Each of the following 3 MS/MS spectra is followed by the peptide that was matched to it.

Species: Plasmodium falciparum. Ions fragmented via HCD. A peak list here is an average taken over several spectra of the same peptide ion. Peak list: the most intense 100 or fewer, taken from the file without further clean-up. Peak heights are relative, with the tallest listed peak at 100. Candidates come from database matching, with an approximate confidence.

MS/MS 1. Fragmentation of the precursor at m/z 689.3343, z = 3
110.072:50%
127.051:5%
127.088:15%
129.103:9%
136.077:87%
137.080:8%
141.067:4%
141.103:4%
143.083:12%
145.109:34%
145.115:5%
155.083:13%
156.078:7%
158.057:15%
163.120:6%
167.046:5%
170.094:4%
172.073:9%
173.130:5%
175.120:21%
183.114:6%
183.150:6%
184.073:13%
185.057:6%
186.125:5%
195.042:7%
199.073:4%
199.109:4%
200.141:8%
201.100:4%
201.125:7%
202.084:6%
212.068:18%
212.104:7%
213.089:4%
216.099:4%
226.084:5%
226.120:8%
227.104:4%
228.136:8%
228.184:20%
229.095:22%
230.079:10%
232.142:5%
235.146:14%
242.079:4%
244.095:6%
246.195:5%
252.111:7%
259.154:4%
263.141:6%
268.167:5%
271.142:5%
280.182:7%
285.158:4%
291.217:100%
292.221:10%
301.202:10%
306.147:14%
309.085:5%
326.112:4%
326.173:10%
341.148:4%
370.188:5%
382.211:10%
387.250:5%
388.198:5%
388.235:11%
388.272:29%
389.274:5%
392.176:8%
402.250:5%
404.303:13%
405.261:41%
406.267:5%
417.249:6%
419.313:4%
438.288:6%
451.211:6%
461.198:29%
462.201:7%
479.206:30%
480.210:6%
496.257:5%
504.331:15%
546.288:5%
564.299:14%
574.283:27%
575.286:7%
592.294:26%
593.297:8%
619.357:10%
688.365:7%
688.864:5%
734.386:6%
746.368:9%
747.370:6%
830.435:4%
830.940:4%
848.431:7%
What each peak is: 291.22 y1+, 405.26 y2+, 504.33 y3+, 619.36 y4+, 734.39 y5+, 848.43 y6+, 232.14 b1+, 392.18 b2+, 479.21 b3+, 592.29 b4+, 746.37 b6+, 387.25 y2-H2O+, 388.24 y2-NH3+, 461.20 b3-H2O+, 574.28 b4-H2O+, 451.21 a3+, 564.30 a4+, 268.17 IPG internal, 285.16 GLN internal, 382.21 PGLN internal, 496.26 PGLNN internal, 145.11 tag ion, 292.22 y1+ isotope, 406.27 y2+ isotope, 462.20 b3-H2O+ isotope, 480.21 b3+ isotope, 575.29 b4-H2O+ isotope, 593.30 b4+ isotope, 747.37 b6+ isotope
Candidate: (itraq4)-SC(cam)SIPGLNNMNDDVNK(itraq4)
Est. probability: 0.99

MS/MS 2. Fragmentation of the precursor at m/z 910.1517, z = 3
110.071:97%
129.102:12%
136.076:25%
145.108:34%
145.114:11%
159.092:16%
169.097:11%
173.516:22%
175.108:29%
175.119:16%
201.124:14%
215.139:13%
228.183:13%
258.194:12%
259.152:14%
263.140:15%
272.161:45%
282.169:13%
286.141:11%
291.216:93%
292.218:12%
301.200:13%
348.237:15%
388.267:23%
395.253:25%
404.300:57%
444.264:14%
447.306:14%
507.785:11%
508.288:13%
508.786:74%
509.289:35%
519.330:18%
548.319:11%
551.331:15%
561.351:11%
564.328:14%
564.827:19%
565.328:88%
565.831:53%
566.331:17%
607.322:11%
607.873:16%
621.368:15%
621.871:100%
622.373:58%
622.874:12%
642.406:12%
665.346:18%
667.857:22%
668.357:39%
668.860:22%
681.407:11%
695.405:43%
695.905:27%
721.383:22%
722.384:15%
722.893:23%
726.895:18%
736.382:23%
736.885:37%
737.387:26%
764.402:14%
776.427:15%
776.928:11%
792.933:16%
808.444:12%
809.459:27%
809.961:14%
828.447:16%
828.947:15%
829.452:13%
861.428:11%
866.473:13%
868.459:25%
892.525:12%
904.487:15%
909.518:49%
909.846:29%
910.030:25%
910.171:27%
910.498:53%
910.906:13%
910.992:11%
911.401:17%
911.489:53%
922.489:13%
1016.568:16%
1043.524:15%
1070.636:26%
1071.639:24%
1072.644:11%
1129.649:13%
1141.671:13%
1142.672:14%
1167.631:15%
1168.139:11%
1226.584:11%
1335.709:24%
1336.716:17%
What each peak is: 291.22 y1+, 404.30 y2+, 519.33 y3+, 721.38 y5+, 868.46 y6+, 1226.58 y9+, 259.15 b1+, 444.26 b5++, 1016.57 b6+, 508.79 b6++, 1129.65 b7+, 565.33 b7++, 621.87 b8++, 695.41 b9++, 809.46 b11++, 866.47 b12++, 922.49 b13-NH3++, 904.49 prec-NH3+++, 145.11 tag ion, 292.22 y1+ isotope, 509.29 b6++ isotope, 565.83 b7++ isotope, 566.33 b7++ 2nd isotope, 622.37 b8++ isotope, 622.87 b8++ 2nd isotope, 695.91 b9++ isotope, 722.38 y5+ isotope, 809.96 b11++ isotope
Candidate: (itraq4)-NNEK(itraq4)LELLFLDNEFSDDIK(itraq4)
Est. probability: 0.99

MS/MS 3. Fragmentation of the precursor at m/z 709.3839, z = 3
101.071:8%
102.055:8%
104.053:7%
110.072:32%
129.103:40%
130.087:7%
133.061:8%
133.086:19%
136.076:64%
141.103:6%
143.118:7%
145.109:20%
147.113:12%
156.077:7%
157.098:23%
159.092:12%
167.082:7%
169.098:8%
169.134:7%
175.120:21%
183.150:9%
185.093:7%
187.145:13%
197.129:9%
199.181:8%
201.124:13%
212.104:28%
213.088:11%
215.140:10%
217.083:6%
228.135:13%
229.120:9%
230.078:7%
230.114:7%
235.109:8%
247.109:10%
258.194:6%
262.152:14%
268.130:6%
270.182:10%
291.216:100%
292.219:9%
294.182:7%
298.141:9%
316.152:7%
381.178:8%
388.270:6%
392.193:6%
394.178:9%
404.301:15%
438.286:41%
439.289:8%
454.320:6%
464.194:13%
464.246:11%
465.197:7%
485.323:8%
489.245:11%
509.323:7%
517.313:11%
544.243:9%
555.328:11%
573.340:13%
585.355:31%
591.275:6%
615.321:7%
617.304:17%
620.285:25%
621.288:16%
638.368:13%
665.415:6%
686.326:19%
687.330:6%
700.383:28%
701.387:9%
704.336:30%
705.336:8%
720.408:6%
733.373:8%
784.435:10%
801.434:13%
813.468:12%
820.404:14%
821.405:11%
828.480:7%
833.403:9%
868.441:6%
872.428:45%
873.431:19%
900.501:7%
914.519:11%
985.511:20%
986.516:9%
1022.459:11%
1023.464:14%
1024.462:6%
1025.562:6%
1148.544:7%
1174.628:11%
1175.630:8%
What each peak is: 291.22 y1+, 438.29 y2+, 585.36 y3+, 700.38 y4+, 813.47 y5+, 914.52 y6+, 489.25 b3+, 617.30 b4+, 704.34 b5+, 872.43 b7+, 985.51 b8+, 686.33 b5-H2O+, 101.07 Q immonium, 102.06 E immonium, 145.11 tag ion, 292.22 y1+ isotope, 439.29 y2+ isotope, 687.33 b5-H2O+ isotope, 701.39 y4+ isotope, 705.34 b5+ isotope, 873.43 b7+ isotope, 986.52 b8+ isotope
Candidate: (itraq4)-NTEQSPALVQTIDFFK(itraq4)
Est. probability: 0.99